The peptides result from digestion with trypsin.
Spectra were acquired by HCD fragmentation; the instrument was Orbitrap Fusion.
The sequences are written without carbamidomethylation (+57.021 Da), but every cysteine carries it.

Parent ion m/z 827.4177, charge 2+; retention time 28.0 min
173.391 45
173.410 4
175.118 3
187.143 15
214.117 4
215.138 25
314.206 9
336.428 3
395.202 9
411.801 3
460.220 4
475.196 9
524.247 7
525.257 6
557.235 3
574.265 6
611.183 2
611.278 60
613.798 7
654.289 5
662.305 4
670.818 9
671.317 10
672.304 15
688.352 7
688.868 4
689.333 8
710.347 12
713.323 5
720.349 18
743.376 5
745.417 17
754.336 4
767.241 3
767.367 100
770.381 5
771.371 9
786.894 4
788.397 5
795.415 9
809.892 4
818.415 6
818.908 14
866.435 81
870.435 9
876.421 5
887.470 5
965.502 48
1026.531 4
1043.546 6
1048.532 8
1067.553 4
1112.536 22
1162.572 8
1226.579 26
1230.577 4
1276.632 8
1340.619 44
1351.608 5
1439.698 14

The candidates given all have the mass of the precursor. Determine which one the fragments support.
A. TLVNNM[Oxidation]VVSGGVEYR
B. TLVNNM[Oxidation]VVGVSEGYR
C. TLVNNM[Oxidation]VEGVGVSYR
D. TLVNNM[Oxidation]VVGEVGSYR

TLVNNM[Oxidation]VVGVSEGYR, listed as B.

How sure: 99%
Matched peaks: 175.118 y1 | 395.202 y3 | 524.247 y4 | 611.278 y5 | 710.347 y6 | 767.367 y7 | 866.435 y8 | 965.502 y9 | 1112.536 y10 | 1226.579 y11 | 613.798 y11++ | 1340.619 y12 | 670.818 y12++ | 1439.698 y13 | 720.349 y13++ | 215.138 b2 | 314.206 b3 | 689.333 b6 | 788.397 b7 | 887.470 b8 | 1043.546 b10 | 1276.632 y12-CH4SO | 662.305 y12-NH3++ | 688.352 y13-CH4SO++ | 671.317 b6-H2O | 672.304 b6-NH3 | 770.381 b7-H2O | 771.371 b7-NH3 | 870.435 b8-NH3 | 1026.531 b10-NH3 | 187.143 a2 | 795.415 precursor-CH4SO++ | 818.415 precursor-H2O++ | 818.908 precursor-NH3++ | 214.117 internal VN | 460.220 internal NM[Oxidation]VV | 475.196 internal VNNM[Oxidation]